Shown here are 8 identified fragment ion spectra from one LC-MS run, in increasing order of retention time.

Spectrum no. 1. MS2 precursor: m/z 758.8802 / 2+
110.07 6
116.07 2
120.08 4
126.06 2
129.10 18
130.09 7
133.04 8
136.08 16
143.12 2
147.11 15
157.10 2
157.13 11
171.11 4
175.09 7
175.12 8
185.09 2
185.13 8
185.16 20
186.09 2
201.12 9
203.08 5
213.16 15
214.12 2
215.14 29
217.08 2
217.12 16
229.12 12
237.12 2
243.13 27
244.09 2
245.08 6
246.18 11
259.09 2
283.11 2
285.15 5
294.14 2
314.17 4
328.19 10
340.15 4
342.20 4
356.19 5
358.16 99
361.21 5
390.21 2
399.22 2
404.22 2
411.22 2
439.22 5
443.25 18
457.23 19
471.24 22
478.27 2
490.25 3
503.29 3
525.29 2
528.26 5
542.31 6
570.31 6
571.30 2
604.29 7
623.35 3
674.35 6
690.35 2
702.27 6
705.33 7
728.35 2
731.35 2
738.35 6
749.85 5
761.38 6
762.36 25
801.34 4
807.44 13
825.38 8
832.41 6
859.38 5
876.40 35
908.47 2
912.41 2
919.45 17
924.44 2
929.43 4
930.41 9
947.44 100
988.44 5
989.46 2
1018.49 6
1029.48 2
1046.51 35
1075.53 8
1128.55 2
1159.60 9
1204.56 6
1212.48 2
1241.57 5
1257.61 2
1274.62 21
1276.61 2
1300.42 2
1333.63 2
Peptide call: IEDLVANGTNEDVK
Conf.: 99%
Could also be: -
Elemental formula: C63H105N17O26 | Error: +2.8 ppm | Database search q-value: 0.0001 | Precursor neutral mass: 1515.746 Da | Residues the ladder does not order: I1-E2
Peak labels: 129.10: y1-H2O, 130.09: y1-NH3, 143.12: int. VA-CO, 147.11: y1, 171.11: int. VA, 185.16: int. LV-CO, 186.09: int. AN, 201.12: int. DL-CO, 213.16: int. LV, 215.14: a2, 217.08: int. ED-CO, 229.12: int. DL, 243.13: b2, 244.09: int. NE, 245.08: int. ED, 246.18: y2, 285.15: int. VAN, 328.19: int. DLV, 340.15: b3-H2O, 358.16: b3, 361.21: y3, 399.22: int. DLVA, 443.25: a4, 457.23: int. EDLV, 471.24: b4, 490.25: y4, 570.31: b5, 604.29: y5, 705.33: y6, 762.36: y7, 859.38: y8-NH3, 876.40: y8, 929.43: y9-H2O, 930.41: y9-NH3, 947.44: y9, 1029.48: y10-NH3, 1046.51: y10, 1159.60: y11, 1274.62: y12

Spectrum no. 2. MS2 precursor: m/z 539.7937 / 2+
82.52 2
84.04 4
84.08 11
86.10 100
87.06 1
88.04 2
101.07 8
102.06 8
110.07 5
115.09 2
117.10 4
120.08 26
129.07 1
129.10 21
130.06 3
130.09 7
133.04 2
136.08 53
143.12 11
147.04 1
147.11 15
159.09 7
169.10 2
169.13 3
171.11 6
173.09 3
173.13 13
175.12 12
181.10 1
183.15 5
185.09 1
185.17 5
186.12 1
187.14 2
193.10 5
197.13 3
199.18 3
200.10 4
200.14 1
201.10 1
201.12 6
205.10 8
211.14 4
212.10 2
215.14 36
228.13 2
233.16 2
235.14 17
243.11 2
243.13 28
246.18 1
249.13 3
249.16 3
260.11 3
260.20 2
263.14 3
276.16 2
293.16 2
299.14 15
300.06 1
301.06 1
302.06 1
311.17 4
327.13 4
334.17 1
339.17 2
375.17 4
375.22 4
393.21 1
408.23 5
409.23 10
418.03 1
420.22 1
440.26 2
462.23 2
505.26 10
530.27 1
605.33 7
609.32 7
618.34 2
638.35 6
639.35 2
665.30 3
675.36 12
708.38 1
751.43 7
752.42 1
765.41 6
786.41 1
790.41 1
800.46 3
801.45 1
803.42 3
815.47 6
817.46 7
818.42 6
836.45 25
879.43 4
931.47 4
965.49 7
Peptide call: IEAGVSFVEK
Conf.: 99%
Could also be: -
Elemental formula: C49H79N11O16 | Error: +2.1 ppm | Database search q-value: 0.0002 | Precursor neutral mass: 1077.573 Da | Residues the ladder does not order: S6-F7
Peak labels: 84.04: immonium E-H2O, 84.08: immonium K-NH3, 86.10: immonium L/I, 101.07: int. AG-CO, 102.06: immonium E, 120.08: immonium F, 129.07: int. AG, 129.10: y1-H2O, 130.09: y1-NH3, 147.11: y1, 215.14: a2, 228.13: int. AGV, 243.13: b2, 276.16: y2, 375.22: y3, 505.26: y4-NH3, 609.32: y5, 708.38: y6, 765.41: y7, 803.42: b8, 836.45: y8, 965.49: y9

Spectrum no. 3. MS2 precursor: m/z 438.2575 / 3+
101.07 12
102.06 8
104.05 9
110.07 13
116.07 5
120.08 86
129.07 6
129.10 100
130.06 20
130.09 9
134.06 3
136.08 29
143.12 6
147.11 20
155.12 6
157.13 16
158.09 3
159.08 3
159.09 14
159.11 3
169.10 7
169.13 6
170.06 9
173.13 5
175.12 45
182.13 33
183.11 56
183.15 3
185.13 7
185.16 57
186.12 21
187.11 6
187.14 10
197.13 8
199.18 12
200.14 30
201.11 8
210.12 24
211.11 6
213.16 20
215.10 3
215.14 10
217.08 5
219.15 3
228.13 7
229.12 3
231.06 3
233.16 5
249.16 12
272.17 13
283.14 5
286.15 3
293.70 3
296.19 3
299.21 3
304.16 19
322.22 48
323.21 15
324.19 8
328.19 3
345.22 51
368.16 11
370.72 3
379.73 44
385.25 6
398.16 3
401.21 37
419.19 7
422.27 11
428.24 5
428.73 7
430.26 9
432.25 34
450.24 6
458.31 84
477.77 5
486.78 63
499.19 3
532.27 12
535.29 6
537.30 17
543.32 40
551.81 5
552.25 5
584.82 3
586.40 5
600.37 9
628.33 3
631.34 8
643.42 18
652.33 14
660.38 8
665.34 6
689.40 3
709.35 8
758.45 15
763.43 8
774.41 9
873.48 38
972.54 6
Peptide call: QVLVDDGKLGLR
Conf.: 99%
Could also be: -
Elemental formula: C57H101N17O18 | Error: -0.3 ppm | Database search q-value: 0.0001 | Precursor neutral mass: 1311.751 Da | Residues the ladder does not order: Q1-V2, G10-L11
Peak labels: 101.07: a1, 158.09: y1-NH3, 175.12: y1, 185.16: int. VL-CO, 186.12: int. GK, 187.11: int. VD-CO, 200.14: a2, 210.12: b2-H2O, 211.11: b2-NH3, 213.16: int. VL, 215.10: int. VD, 228.13: b2, 231.06: int. DD, 293.70: y5²⁺, 299.21: int. GKL, 322.22: y6²⁺, 323.21: b3-H2O, 324.19: b3-NH3, 328.19: int. LVD, 345.22: y3, 370.72: y7-H2O²⁺, 379.73: y7²⁺, 422.27: b4-H2O, 428.24: b8²⁺, 428.73: y8-NH3²⁺, 432.25: p-H2O³⁺, 458.31: y4, 477.77: y9-H2O²⁺, 486.78: y9²⁺, 537.30: b5-H2O, 543.32: y10²⁺, 586.40: y5, 643.42: y6, 652.33: b6-H2O, 709.35: b7-H2O, 758.45: y7, 873.48: y8, 972.54: y9

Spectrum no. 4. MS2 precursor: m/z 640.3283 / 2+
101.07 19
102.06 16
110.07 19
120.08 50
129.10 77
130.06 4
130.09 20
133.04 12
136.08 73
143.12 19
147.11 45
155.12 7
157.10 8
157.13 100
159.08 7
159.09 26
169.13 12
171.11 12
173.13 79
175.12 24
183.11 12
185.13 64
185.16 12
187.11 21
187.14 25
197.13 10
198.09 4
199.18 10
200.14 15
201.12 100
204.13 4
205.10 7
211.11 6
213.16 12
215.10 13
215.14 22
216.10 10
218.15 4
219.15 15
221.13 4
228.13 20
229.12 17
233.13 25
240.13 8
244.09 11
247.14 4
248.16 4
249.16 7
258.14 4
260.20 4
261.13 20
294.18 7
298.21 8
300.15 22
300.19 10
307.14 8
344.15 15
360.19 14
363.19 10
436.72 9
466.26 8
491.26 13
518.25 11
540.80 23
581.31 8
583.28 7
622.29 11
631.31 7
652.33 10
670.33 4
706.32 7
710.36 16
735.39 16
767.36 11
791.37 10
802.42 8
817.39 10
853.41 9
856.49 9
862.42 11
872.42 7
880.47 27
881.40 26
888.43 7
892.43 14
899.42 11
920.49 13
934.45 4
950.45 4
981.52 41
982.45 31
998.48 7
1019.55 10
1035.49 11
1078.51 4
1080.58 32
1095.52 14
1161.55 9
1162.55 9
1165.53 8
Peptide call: ALLTNDGETAFK
Conf.: 99%
Could also be: -
Elemental formula: C56H90N14O20 | Error: -2.8 ppm | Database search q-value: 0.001 | Precursor neutral mass: 1278.642 Da | Residues the ladder does not order: A1-L2, G7-E8, T9-A10
Peak labels: 102.06: immonium E, 120.08: immonium F, 129.10: y1-H2O, 130.09: y1-NH3, 147.11: y1, 157.13: a2, 185.13: b2, 294.18: y2, 298.21: b3, 466.26: y4, 631.31: p-H2O²⁺, 652.33: y6, 767.36: y7, 881.40: y8, 982.45: y9, 1078.51: y10-NH3, 1095.52: y10
Probable co-eluting peptide: TVVTGIEMFRK (2+), giving 201.12: b2, 300.19: b3, 710.36: y5, 880.47: y7, 981.52: y8, 1080.58: y9

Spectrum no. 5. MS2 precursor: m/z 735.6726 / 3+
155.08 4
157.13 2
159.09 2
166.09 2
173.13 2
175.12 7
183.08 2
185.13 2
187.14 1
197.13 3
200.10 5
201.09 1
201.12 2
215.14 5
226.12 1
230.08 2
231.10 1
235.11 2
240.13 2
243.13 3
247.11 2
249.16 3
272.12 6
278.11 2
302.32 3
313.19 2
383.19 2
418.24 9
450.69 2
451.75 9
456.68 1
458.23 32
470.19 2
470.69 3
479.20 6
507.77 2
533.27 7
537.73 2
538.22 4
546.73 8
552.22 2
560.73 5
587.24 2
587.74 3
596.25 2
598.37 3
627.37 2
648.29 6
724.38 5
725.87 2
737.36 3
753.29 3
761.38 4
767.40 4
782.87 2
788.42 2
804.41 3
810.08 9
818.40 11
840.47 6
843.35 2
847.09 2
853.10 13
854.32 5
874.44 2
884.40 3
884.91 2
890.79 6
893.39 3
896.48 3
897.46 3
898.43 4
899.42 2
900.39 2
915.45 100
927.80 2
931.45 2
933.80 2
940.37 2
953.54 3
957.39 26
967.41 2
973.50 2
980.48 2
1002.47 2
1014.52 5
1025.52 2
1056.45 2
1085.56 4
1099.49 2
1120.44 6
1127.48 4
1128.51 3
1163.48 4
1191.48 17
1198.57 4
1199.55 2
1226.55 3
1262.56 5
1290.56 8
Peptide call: M(ox)RDFYNGGYAVPGLDDTAAR
Conf.: 99%
Could also be: -
Elemental formula: C95H141N27O32S | Error: +0.1 ppm | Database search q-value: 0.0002 | Precursor neutral mass: 2203.996 Da | Residues the ladder does not order: M1-N6, T17-A19
Peak labels: 155.08: int. PG, 175.12: y1, 197.13: int. VP, 201.09: b3-H2O²⁺, 235.11: int. YA, 278.11: int. YN, 383.19: int. PGLD, 418.24: y4, 450.69: b7²⁺, 458.23: y9²⁺, 470.19: b8-H2O²⁺, 470.69: b8-NH3²⁺, 479.20: b8²⁺, 507.77: y10²⁺, 533.27: y5, 552.22: b9-NH3²⁺, 560.73: b9²⁺, 587.24: b10-H2O²⁺, 587.74: b10-NH3²⁺, 596.25: b10²⁺, 648.29: y6, 761.38: y7, 818.40: y8, 843.35: b6, 884.91: y17-H2O²⁺, 893.39: b8-CH4SO, 898.43: y9-NH3, 915.45: y9, 957.39: b8, 1014.52: y10, 1056.45: b9-CH4SO, 1085.56: y11, 1120.44: b9, 1127.48: b10-CH4SO, 1191.48: b10, 1226.55: b11-CH4SO, 1262.56: a11, 1290.56: b11

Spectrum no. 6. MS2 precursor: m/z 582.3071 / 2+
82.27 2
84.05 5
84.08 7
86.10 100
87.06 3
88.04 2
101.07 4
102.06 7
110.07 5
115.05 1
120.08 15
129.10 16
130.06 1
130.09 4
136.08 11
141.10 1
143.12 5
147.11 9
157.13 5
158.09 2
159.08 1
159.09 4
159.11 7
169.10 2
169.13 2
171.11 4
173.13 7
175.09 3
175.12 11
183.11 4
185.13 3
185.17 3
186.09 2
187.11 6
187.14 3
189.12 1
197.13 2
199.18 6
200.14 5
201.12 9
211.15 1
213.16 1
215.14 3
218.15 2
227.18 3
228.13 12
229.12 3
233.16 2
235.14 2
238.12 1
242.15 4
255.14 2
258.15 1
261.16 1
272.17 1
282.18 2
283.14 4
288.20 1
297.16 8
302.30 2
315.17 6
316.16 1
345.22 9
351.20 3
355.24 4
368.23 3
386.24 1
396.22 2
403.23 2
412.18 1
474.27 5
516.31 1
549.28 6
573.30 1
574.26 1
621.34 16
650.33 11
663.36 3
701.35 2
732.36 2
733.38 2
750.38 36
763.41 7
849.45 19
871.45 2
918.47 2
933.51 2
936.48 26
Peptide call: GGLSVEFEGLR
Conf.: 99%
Could also be: -
Elemental formula: C51H82N14O17 | Error: +1.2 ppm | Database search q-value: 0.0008 | Precursor neutral mass: 1162.600 Da | Residues the ladder does not order: none
Peak labels: 84.05: immonium E-H2O, 86.10: immonium L/I, 87.06: a2, 102.06: immonium E, 115.05: b2, 120.08: immonium F, 143.12: int. GL-CO, 158.09: y1-NH3, 159.11: int. SV-CO, 169.10: int. SV-H2O, 171.11: int. GL, 173.13: int. LS-CO, 175.12: y1, 183.11: int. LS-H2O, 187.11: int. SV, 200.14: a3, 201.12: int. LS, 228.13: b3, 229.12: int. VE, 258.15: int. GLS, 288.20: y2, 297.16: b4-H2O, 315.17: b4, 345.22: y3, 396.22: b5-H2O, 474.27: y4, 573.30: p-H2O²⁺, 621.34: y5, 732.36: y6-H2O, 750.38: y6, 849.45: y7, 918.47: y8-H2O, 936.48: y8

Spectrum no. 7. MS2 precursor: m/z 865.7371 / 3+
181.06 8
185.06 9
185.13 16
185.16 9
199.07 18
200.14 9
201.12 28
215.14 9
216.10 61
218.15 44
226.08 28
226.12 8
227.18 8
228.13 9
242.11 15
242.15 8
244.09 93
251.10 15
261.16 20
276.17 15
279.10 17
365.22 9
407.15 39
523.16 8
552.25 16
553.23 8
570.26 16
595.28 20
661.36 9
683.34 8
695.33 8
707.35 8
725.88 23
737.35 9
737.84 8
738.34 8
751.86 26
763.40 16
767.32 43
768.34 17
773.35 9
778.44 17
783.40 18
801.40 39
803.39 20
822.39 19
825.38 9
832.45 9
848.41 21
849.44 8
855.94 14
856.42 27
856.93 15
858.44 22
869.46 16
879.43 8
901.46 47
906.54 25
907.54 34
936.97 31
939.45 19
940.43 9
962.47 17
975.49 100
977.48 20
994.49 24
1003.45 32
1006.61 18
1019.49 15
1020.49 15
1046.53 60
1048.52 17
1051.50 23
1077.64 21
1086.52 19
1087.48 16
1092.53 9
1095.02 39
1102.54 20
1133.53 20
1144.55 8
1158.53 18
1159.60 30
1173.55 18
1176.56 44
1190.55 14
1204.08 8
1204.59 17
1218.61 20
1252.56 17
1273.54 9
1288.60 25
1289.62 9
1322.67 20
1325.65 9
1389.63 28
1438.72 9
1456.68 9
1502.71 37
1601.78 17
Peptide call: NEYSNDASLVLTDAVHVGDTM(ox)EAK
Conf.: 99%
Could also be: -
Elemental formula: C108H171N29O43S | Error: +3.4 ppm | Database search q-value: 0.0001 | Precursor neutral mass: 2594.189 Da | Residues the ladder does not order: N1-E2, S4-N5, S8-L9, H16-V17, G18-D19, M21-E22, A23-K24
Peak labels: 200.14: y2-H2O, 201.12: y2-NH3, 215.14: int. LT, 216.10: a2, 218.15: y2, 226.08: b2-H2O, 244.09: b2, 251.10: int. YS, 407.15: b3, 595.28: y5, 695.33: y13²⁺, 751.86: y14²⁺, 767.32: y7, 801.40: y15²⁺, 856.42: b16-H2O²⁺, 869.46: y17-CH4SO²⁺, 901.46: y17²⁺, 936.97: y18²⁺, 939.45: y9-CH4SO, 994.49: y19²⁺, 1003.45: y9, 1051.50: b20²⁺, 1086.52: y21-NH3²⁺, 1095.02: y21²⁺, 1102.54: y10, 1144.55: y22-CH4SO²⁺, 1173.55: y11, 1176.56: y22²⁺, 1288.60: y12, 1289.62: b12-H2O, 1389.63: y13, 1438.72: y14-CH4SO, 1502.71: y14, 1601.78: y15

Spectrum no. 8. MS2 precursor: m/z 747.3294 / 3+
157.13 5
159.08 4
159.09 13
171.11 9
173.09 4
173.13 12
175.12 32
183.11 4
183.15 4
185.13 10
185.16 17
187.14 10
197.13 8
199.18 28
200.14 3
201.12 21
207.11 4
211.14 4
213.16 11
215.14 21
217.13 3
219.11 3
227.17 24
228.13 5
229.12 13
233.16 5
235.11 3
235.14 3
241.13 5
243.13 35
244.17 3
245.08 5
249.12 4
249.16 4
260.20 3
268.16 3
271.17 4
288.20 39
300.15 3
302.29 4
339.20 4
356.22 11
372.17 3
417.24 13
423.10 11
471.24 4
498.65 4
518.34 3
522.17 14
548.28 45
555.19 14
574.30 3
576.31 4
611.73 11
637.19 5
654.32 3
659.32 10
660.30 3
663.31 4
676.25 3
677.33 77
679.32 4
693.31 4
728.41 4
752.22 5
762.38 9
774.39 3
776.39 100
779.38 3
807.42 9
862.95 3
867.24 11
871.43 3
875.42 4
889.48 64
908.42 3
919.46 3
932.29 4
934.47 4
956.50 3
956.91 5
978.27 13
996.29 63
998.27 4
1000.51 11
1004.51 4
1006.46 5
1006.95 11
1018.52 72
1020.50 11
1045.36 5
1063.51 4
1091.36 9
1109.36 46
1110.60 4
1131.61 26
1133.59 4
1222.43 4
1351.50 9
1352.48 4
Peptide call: C(cam)DM(ox)VDDDELLELVEMEIR
Conf.: 99%
Could also be: -
Elemental formula: C91H150N22O37S3 | Error: -1.4 ppm | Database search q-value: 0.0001 | Precursor neutral mass: 2238.966 Da | Residues the ladder does not order: C1-M3
Peak labels: 175.12: y1, 185.16: int. LV-CO, 199.18: int. LL-CO, 201.12: int. VE-CO, 213.16: int. LV, 215.14: int. EL-CO, 227.17: int. LL, 229.12: int. VE, 243.13: int. EL, 245.08: int. DE, 271.17: y2-NH3, 288.20: y2, 356.22: int. ELL, 417.24: y3, 423.10: b3, 471.24: int. DELL, 522.17: b4, 548.28: y4, 637.19: b5, 659.32: y5-H2O, 660.30: y5-NH3, 677.33: y5, 752.22: b6, 776.39: y6, 867.24: b7, 889.48: y7, 932.29: b8-CH4SO, 978.27: b8-H2O, 996.29: b8, 1000.51: y8-H2O, 1018.52: y8, 1091.36: b9-H2O, 1109.36: b9, 1131.61: y9, 1351.50: b11

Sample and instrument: For digestion, trypsin was used.